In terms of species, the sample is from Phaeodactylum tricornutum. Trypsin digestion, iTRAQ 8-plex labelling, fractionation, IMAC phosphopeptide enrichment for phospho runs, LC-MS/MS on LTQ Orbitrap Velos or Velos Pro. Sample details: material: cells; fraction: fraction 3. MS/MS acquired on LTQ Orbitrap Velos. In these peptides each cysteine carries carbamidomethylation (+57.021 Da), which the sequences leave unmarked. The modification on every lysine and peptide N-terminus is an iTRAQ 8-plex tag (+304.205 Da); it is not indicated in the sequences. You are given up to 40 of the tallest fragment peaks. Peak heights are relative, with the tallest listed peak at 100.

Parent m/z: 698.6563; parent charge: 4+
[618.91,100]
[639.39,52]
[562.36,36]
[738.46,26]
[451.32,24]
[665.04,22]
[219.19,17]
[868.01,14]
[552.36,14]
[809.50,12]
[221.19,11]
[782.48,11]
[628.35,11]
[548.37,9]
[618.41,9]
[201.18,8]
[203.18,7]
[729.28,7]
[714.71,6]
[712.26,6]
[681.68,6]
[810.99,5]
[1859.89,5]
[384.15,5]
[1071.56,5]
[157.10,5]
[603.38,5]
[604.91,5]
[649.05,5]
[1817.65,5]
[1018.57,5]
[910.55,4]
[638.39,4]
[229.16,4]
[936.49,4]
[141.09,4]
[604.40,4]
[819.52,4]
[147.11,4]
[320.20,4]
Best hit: SVSLKIPTEGNM(ox)TAVSTK
Conf.: confident
Molecular formula: C100[13C]21H211N30[15N]3O38S
Calculated mass: 2790.5929 Da
Mass error: +1.1 ppm
Share of listed intensity explained: 62%
Bonds covered: 11 of 17
What each peak is:
m/z 451.32: y(1)
m/z 552.36: y(2)
m/z 639.39: y(3)
m/z 320.20: y(3)^2+
m/z 738.46: y(4)
m/z 809.50: y(5)
m/z 910.55: y(6)
m/z 562.36: b(5)^2+
m/z 618.91: b(6)^2+
m/z 782.48: b(9)^2+
m/z 810.99: b(10)^2+
m/z 868.01: b(11)^2+
m/z 1018.57: b(14)-H2O^2+